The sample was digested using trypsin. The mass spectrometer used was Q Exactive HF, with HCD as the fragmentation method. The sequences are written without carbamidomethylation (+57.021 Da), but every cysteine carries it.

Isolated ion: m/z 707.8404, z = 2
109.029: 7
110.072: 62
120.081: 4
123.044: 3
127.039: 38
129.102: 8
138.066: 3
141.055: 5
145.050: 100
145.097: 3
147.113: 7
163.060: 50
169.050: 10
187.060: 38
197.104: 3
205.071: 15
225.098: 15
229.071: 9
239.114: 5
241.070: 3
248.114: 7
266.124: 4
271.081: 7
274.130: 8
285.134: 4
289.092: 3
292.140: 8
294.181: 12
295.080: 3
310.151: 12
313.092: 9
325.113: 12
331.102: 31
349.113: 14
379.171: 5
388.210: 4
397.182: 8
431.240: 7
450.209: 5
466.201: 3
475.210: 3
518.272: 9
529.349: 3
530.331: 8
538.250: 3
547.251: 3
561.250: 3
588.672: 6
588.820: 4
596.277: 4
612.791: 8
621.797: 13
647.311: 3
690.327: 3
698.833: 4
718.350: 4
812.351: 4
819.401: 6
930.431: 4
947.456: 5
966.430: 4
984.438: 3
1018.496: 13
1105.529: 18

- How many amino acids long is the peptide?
  13 residues long.

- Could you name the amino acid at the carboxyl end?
  K (lysine).

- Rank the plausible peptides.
  1. ATHSAQTAESHFK [99%]

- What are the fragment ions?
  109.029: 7 [unknown]
110.072: 62 [imm(H)]
120.081: 4 [imm(F)]
123.044: 3 [unknown]
127.039: 38 [unknown]
129.102: 8 [y1-H2O+]
138.066: 3 [unknown]
141.055: 5 [unknown]
145.050: 100 [unknown]
145.097: 3 [a2+]
147.113: 7 [y1+]
163.060: 50 [unknown]
169.050: 10 [unknown]
187.060: 38 [unknown]
197.104: 3 [unknown]
205.071: 15 [unknown]
225.098: 15 [unknown]
229.071: 9 [unknown]
239.114: 5 [unknown]
241.070: 3 [unknown]
248.114: 7 [unknown]
266.124: 4 [unknown]
271.081: 7 [unknown]
274.130: 8 [unknown]
285.134: 4 [unknown]
289.092: 3 [unknown]
292.140: 8 [b3-H2O+]
294.181: 12 [y2+]
295.080: 3 [unknown]
310.151: 12 [b3+]
313.092: 9 [unknown]
325.113: 12 [unknown]
331.102: 31 [unknown]
349.113: 14 [unknown]
379.171: 5 [b4-H2O+]
388.210: 4 [unknown]
397.182: 8 [b4+]
431.240: 7 [y3+]
450.209: 5 [b5-H2O+]
466.201: 3 [unknown]
475.210: 3 [unknown]
518.272: 9 [y4+]
529.349: 3 [unknown]
530.331: 8 [unknown]
538.250: 3 [unknown]
547.251: 3 [unknown]
561.250: 3 [b11++]
588.672: 6 [unknown]
588.820: 4 [unknown]
596.277: 4 [b6+]
612.791: 8 [y11-H2O++]
621.797: 13 [y11++]
647.311: 3 [y5+]
690.327: 3 [unknown]
698.833: 4 [precursor-H2O++]
718.350: 4 [y6+]
812.351: 4 [unknown]
819.401: 6 [y7+]
930.431: 4 [y8-NH3+]
947.456: 5 [y8+]
966.430: 4 [b10-H2O+]
984.438: 3 [b10+]
1018.496: 13 [y9+]
1105.529: 18 [y10+]

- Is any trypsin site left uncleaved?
  It has none.

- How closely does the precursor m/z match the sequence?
  The calculated value is m/z 707.8391, and the resulting error is +1.8 ppm.